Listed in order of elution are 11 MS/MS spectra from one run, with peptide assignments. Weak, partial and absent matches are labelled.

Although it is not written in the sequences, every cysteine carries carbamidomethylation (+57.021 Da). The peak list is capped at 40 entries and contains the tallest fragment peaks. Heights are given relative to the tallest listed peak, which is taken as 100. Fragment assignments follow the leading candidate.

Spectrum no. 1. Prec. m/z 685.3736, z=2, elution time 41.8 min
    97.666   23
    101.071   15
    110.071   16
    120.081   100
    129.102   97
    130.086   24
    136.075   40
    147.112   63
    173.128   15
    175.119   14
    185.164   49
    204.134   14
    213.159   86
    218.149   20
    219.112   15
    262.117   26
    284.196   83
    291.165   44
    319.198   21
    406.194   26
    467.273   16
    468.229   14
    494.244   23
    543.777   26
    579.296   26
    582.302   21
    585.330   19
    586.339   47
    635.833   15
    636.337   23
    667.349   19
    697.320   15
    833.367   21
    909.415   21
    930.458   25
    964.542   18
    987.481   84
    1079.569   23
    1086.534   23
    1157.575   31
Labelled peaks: none made
Interpretation: none found

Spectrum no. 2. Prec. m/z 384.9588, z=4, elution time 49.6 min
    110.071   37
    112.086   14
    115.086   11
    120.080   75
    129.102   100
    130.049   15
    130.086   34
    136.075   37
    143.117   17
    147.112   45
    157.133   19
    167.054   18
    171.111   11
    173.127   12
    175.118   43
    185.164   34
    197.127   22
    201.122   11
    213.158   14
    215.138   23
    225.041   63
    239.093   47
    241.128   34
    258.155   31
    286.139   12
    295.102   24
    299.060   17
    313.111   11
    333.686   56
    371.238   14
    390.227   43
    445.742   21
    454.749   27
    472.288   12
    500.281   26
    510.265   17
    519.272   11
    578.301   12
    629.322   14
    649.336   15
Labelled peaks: 175.118 = y1, 333.686 = y5 2+, 390.227 = y6 2+, 454.749 = y7 2+, 519.272 = y8 2+, 258.155 = b2, 371.238 = b3, 500.281 = b4, 629.322 = b5, 578.301 = y4-NH3, 649.336 = y5-NH3, 445.742 = y7-H2O 2+, 510.265 = y8-H2O 2+, 241.128 = b2-NH3, 472.288 = a4, 112.086 = immonium R-NH3, 136.075 = immonium Y
Interpretation: TRLEQ(deam)EIATYRR
Match confidence: 99%
Precursor mass error: +0.3 ppm
Bonds covered: 7 of 11
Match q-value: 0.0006
Residues the ladder does not order: T1-R2, A8-R11

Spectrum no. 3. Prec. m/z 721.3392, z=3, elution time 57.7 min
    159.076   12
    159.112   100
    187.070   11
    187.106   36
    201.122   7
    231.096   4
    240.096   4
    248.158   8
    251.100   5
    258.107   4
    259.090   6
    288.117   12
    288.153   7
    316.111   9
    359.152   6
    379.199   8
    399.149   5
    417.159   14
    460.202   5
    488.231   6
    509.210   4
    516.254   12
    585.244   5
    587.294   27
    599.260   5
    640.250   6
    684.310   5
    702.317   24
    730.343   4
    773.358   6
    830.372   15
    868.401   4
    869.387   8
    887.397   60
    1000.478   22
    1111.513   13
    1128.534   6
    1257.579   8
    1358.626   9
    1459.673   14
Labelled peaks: 248.158 = y2, 379.199 = y3, 516.254 = y4, 587.294 = y5, 773.358 = y7, 830.372 = y8, 887.397 = y9, 1000.478 = y10, 1128.534 = y11, 1257.579 = y12, 1358.626 = y13, 730.343 = y14 2+, 187.106 = b2, 288.153 = b3, 702.317 = b7, 1459.673 = b15, 869.387 = y9-H2O, 1111.513 = y11-NH3, 585.244 = b6-H2O, 684.310 = b7-H2O, 159.112 = a2, 159.076 = int. TG, 187.070 = int. GE, 201.122 = int. VT, 231.096 = int. TE, 240.096 = int. EQ-H2O, 258.107 = int. EQ, 259.090 = int. EE, 288.117 = int. TGE, 316.111 = int. GEE, 359.152 = int. TEQ, 417.159 = int. TGEE, 460.202 = int. TTEQ
Interpretation: SVTGEEVTTEQLGGADAHMTK isolated at M+1
Match confidence: 99%
Bonds covered: 15 of 20
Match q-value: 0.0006
Residues the ladder does not order: S1-V2, G4-V7, T20-K21

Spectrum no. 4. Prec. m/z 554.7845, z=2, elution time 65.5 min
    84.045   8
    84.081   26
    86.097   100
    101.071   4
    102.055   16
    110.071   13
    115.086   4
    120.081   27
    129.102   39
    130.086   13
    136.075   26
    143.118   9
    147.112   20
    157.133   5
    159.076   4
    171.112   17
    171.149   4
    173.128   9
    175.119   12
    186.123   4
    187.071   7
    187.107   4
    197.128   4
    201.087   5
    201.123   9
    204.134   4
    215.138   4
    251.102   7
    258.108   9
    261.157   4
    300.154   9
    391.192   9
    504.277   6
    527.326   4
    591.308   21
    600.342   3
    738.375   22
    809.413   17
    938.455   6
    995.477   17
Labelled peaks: 175.119 = y1, 391.192 = y3, 504.277 = y4, 591.308 = y5, 738.375 = y6, 809.413 = y7, 938.455 = y8, 995.477 = y9, 171.112 = b2, 300.154 = b3, 143.118 = a2, 159.076 = int. GE-CO, 173.128 = int. SI-CO, 187.071 = int. GE, 201.087 = int. EA, 201.123 = int. SI, 258.108 = int. GEA, 84.045 = immonium E-H2O, 86.097 = immonium L/I, 102.055 = immonium E, 120.081 = immonium F
Interpretation: LGEAFSISQ(deam)R
Match confidence: 98%
Precursor mass error: -1.4 ppm
Bonds covered: 8 of 9
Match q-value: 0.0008
Residues the ladder does not order: S8-Q9

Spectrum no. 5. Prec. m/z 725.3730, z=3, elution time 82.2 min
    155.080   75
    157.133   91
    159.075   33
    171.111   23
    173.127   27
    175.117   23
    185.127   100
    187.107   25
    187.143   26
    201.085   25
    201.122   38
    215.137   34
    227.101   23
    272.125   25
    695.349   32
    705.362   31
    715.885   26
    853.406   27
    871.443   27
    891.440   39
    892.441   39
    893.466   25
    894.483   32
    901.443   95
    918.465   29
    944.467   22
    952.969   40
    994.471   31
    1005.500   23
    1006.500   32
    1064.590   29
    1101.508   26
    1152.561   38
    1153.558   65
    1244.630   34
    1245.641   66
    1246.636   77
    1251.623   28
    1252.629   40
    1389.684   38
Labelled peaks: 918.465 = y8, 1005.500 = y9, 1152.561 = y10, 1251.623 = y11, 185.127 = b2, 201.122 = y2-H2O, 901.443 = y8-NH3, 892.441 = y16-NH3 2+, 157.133 = a2, 1006.500 = y9 13C, 1153.558 = y10 13C, 1252.629 = y11 13C
Interpretation: LAADPESVHVFSNATQERIS isolated at M+3
Match confidence: 80%

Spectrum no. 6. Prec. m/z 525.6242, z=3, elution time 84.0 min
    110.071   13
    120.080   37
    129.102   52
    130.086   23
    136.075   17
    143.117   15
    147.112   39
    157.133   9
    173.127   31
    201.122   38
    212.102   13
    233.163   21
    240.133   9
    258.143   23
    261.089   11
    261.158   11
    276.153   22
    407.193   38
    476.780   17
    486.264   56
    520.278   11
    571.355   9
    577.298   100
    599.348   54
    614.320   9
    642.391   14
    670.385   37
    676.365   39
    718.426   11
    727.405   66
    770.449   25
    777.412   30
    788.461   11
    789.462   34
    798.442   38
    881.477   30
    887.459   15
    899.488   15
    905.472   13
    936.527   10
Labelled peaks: 147.112 = y1, 276.153 = y2, 407.193 = y3, 520.278 = y4, 577.298 = y5, 676.365 = y6, 777.412 = y7, 905.472 = y9, 486.264 = b4, 599.348 = b5, 670.385 = b6, 727.405 = b7, 798.442 = b8, 899.488 = b9, 129.102 = y1-H2O, 130.086 = y1-NH3, 258.143 = y2-H2O, 887.459 = y9-H2O, 881.477 = b9-H2O, 571.355 = a5, 642.391 = a6, 770.449 = a8, 173.127 = int. TV-CO, 201.122 = int. TV, 261.089 = int. ME
Interpretation: SRLELAGATVGIMEK
Match confidence: 99%
Precursor mass error: +0.6 ppm
Bonds covered: 11 of 14
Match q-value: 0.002
Residues the ladder does not order: S1-E4

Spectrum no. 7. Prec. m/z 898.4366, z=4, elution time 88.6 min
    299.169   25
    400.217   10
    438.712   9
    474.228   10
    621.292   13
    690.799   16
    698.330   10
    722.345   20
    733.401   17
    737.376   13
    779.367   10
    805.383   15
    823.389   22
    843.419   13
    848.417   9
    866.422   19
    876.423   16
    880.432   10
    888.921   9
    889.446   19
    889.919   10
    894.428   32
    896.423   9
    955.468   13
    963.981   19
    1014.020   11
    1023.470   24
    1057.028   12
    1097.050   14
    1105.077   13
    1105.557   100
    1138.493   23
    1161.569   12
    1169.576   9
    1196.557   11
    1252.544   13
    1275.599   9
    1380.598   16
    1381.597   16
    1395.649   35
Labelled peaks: 1105.077 = y19 2+, 474.228 = b4, 621.292 = b5, 722.345 = b6, 823.389 = b7, 894.428 = b8, 1023.470 = b9, 1138.493 = b10, 1252.544 = b11, 1380.598 = b12, 690.799 = b12 2+, 805.383 = b7-H2O, 876.423 = b8-H2O, 438.712 = b8-H2O 2+, 1381.597 = b12 13C
Interpretation: RSETFTTAEDNQPSVQIQVFQGEREIAQHN(deam)K isolated at M+2
Match confidence: 45%
Competing matches: RSETFTTAEDNQPSVQIQVFQGEREIAQ(deam)HNK isolated at M+2 (prob. 10%); RSETFTTAEDNQPSVQ(deam)IQVFQGEREIAQHNK isolated at M+2 (prob. 10%); RSETFTTAEDNQPSVQIQVFQ(deam)GEREIAQHNK isolated at M+2 (prob. 10%)

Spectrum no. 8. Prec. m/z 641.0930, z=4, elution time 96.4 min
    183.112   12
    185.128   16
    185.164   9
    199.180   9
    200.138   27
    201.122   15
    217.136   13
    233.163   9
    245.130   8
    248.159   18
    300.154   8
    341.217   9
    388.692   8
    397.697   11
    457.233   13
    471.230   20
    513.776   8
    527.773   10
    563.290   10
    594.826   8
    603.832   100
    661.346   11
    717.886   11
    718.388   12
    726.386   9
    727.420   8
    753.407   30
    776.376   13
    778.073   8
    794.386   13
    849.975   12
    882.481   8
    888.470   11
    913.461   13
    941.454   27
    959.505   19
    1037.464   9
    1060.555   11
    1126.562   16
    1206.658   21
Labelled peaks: 248.159 = y2, 726.386 = y6, 882.481 = y7, 1206.658 = y10, 603.832 = y10 2+, 661.346 = y11 2+, 717.886 = y12 2+, 753.407 = y13 2+, 778.073 = y20 3+, 794.386 = b7, 397.697 = b7 2+, 941.454 = b8, 471.230 = b8 2+, 527.773 = b9 2+, 563.290 = b10 2+, 594.826 = y10-H2O 2+, 776.376 = b7-H2O, 388.692 = b7-H2O 2+, 200.138 = a2, 913.461 = a8, 185.128 = int. IA, 300.154 = int. ALD, 718.388 = y12 2+ 13C
Interpretation: NLHRDGTFIALDPNIRPFYATK isolated at M+2
Match confidence: 90%
Bonds covered: 10 of 21
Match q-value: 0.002
Residues the ladder does not order: N1-L2, H3-T7, P13-I15, P17-A20, T21-K22

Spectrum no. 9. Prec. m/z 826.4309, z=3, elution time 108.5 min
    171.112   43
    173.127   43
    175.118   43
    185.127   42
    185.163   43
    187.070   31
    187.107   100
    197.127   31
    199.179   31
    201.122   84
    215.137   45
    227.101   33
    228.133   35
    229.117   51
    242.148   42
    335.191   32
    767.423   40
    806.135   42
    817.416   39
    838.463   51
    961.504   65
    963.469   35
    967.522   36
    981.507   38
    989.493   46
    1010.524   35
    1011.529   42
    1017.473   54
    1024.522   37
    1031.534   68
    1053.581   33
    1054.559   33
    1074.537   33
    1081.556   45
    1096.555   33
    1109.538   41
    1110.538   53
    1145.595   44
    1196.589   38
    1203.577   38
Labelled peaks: 335.191 = y3, 767.423 = y7, 838.463 = y8, 1024.522 = y10, 1081.556 = y11, 1196.589 = y12, 1031.534 = y19 2+, 1145.595 = y21 2+, 187.107 = b2, 967.522 = b8
Interpretation: SVVEPLRWIAEN(deam)GGEAGYVITSK isolated at M+1
Match confidence: 90%
Bonds covered: 9 of 22
Residues the ladder does not order: S1-V2, V3-E4, P5-W8, I9-E11, G14-E15, G17-I20, T21-K23

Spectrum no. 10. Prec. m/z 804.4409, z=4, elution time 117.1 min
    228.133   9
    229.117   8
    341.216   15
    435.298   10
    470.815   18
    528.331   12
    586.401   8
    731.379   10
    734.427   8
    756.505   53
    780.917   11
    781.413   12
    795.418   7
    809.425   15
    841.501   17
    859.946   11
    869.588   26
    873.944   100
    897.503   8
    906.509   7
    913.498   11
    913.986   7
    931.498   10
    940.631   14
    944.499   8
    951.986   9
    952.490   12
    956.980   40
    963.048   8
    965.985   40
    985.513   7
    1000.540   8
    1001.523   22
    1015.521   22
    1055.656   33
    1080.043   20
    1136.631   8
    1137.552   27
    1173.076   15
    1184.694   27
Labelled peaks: none made
Interpretation: no reliable match

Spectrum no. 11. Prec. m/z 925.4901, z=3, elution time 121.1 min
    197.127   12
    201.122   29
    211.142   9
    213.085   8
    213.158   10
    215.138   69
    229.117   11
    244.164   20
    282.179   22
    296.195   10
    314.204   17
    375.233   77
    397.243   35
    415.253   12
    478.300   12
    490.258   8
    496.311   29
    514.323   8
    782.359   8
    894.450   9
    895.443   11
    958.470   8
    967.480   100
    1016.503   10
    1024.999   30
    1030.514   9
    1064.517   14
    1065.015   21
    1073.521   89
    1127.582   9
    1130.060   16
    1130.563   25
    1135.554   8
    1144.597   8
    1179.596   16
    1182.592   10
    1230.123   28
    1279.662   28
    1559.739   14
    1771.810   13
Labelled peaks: 375.233 = y3, 490.258 = y4, 782.359 = y6, 895.443 = y7, 1182.592 = y10, 967.480 = y16 2+, 1024.999 = y17 2+, 1073.521 = y18 2+, 1130.060 = y19 2+, 1179.596 = y20 2+, 1230.123 = y21 2+, 1279.662 = y22 2+, 215.138 = b2, 314.204 = b3, 415.253 = b4, 514.323 = b5, 958.470 = y16-H2O 2+, 1064.517 = y18-H2O 2+, 1065.015 = y18-NH3 2+, 197.127 = b2-H2O, 296.195 = b3-H2O, 397.243 = b4-H2O, 496.311 = b5-H2O, 201.122 = int. VT, 211.142 = int. IP, 213.085 = int. PD, 213.158 = int. IV, 229.117 = int. DI, 1130.563 = y19 2+ 13C
Interpretation: TIVTVIPDFGERYVSTVLYEDIRS isolated at M+2
Match confidence: 99%
Bonds covered: 12 of 23
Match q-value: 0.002
Residues the ladder does not order: T1-I2, F9-V14, S15-V17, Y19-E20, I22-S24

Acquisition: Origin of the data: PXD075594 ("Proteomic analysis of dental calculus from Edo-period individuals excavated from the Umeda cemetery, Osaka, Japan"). Sample details: organism: Homo sapiens; material: dental calculus (archaeological). The sample was digested using trypsin. Fragmentation was carried out by HCD, with Q Exactive Plus as the instrument.